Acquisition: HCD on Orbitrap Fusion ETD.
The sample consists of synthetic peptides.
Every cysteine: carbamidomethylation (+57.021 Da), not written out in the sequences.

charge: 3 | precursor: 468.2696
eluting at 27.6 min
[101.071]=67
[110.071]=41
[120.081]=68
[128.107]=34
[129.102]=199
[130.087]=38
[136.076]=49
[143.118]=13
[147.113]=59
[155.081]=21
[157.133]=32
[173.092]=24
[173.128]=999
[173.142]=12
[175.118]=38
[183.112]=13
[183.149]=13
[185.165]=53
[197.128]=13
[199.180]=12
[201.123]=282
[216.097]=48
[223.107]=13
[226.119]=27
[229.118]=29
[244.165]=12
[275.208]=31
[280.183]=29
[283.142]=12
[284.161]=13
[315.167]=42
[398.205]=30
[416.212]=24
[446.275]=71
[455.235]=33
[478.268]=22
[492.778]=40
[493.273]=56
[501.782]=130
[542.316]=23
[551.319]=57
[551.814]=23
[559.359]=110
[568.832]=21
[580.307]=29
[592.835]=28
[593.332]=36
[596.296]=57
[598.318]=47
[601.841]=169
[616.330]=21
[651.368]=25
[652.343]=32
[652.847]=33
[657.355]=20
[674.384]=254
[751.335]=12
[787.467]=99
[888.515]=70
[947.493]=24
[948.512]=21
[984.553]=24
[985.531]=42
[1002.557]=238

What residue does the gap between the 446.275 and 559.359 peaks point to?
With a residue mass of 113.084, leucine or isoleucine (L/I) matches the gap of 113.084.

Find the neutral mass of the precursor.
1401.787 Da, which is the difference m/z − 1.00728 multiplied by 3.

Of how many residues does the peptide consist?
Number of residues: 13.

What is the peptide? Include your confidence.
TVTVNTIDLGNKK
Estimated probability: 0.99
Lower-ranked matches: n/a

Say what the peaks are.
m/z 129.10: y1-H2O
m/z 130.09: y1-NH3
m/z 147.11: y1
m/z 173.13: a2
m/z 183.11: b2-H2O
m/z 201.12: b2
m/z 216.10: int(NT)
m/z 229.12: int(ID)
m/z 275.21: y2
m/z 280.18: y5(2+)
m/z 284.16: b3-H2O
m/z 315.17: int(TVN)
m/z 416.21: int(TVNT)
m/z 446.28: y4
m/z 492.78: y9-H2O(2+)
m/z 493.27: y9-NH3(2+)
m/z 501.78: y9(2+)
m/z 551.32: y10(2+)
m/z 551.81: y10(2+) M+1
m/z 559.36: y5
m/z 592.84: y11-H2O(2+)
m/z 593.33: y11-NH3(2+)
m/z 598.32: b6-H2O
m/z 601.84: y11(2+)
m/z 616.33: b6
m/z 657.36: y6-NH3
m/z 674.38: y6
m/z 787.47: y7
m/z 888.52: y8
m/z 984.55: y9-H2O
m/z 985.53: y9-NH3
m/z 1002.56: y9

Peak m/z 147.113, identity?
m/z 147.113 represents y1, namely the last residue (K), charge 1+.

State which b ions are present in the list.
b2 and b6.

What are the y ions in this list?
y1, y2, y4, y5, y6, y7, y8, y9, y10 and y11.